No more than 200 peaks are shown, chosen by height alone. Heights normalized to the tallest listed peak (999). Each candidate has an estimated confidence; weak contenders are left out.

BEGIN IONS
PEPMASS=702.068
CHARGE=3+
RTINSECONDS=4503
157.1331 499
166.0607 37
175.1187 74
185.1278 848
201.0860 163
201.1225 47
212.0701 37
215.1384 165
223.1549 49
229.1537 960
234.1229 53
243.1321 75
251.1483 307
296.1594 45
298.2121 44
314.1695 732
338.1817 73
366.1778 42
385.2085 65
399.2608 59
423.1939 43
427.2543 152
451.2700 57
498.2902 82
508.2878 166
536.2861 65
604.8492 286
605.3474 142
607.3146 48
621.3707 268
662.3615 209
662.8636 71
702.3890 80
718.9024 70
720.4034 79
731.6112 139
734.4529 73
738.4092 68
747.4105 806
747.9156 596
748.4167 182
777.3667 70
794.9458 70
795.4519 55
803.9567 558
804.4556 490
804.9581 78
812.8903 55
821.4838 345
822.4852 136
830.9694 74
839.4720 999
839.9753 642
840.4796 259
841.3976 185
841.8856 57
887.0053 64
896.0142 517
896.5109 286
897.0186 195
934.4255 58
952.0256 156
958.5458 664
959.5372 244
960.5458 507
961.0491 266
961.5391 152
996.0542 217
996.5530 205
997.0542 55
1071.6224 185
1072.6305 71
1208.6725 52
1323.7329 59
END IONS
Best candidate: LAELALGLDHLHSLGIIYR (99%)
Chemical formula: C97H158N26O26
Monoisotopic mass: 2103.1841 Da
Share of listed intensity explained: 85%
Cleavages seen: 17 of 18
Observed mass: 2103.182 Da
Residues whose order the peaks leave open: G15-I16
Peak labels:
  157.1331 a2
  175.1187 y1
  185.1278 b2
  201.0860 internal AE
  201.1225 internal SL
  215.1384 internal EL-CO
  223.1549 internal HL-CO
  243.1321 internal EL
  251.1483 internal HL
  296.1594 b3-H2O
  298.2121 internal LAL
  314.1695 b3
  338.1817 y2
  366.1778 internal LDH
  385.2085 internal AELA
  399.2608 a4
  427.2543 b4
  451.2700 y3
  498.2902 b5
  508.2878 b10-H2O(2+)
  604.8492 y10(2+)
  605.3474 y10(2+) iso1
  621.3707 y5
  662.3615 y11(2+)
  662.8636 y11(2+) iso1
  718.9024 y12(2+)
  734.4529 y6
  738.4092 y13-H2O(2+)
  747.4105 y13(2+)
  747.9156 y13(2+) iso1
  748.4167 y13(2+) iso2
  794.9458 y14-H2O(2+)
  795.4519 y14-H2O(2+) iso1
  803.9567 y14(2+)
  804.4556 y14(2+) iso1
  804.9581 y14(2+) iso2
  821.4838 y7
  822.4852 y7 iso1
  830.9694 y15-NH3(2+)
  839.4720 y15(2+)
  839.9753 y15(2+) iso1
  840.4796 y15(2+) iso2
  887.0053 y16-H2O(2+)
  896.0142 y16(2+)
  896.5109 y16(2+) iso1
  897.0186 y16(2+) iso2
  952.0256 y17-NH3(2+)
  958.5458 y8
  960.5458 y17(2+)
  961.0491 y17(2+) iso1
  996.0542 y18(2+)
  996.5530 y18(2+) iso1
  997.0542 y18(2+) iso2
  1071.6224 y9
  1072.6305 y9 iso1

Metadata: Sample from Mus musculus. Sample details: material: macrophages; treatment: interleukin-4; extract: K-ε-GG ubiquitin remnant peptide enrichment. Digestion enzyme: trypsin. Acquisition details: instrument Q Exactive, fragmentation HCD.